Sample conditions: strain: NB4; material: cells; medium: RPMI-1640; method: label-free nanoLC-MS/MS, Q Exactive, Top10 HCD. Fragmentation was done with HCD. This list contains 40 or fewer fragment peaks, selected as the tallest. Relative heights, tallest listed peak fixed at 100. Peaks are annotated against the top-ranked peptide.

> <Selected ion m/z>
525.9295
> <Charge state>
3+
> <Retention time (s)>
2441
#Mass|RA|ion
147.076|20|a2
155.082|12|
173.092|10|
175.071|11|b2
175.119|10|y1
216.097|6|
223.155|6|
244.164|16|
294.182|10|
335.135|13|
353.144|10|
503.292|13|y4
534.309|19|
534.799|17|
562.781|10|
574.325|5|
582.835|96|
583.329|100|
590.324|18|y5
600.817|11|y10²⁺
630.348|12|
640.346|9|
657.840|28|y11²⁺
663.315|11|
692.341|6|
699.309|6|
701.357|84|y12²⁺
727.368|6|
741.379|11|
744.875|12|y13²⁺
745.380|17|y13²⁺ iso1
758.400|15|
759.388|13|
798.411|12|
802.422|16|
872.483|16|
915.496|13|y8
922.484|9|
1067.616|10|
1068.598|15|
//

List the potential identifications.
1) SSSNERPDISSIQR, firm

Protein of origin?
Cytosolic purine 5'-nucleotidase (NT5C2, P49902), residues 408 to 421.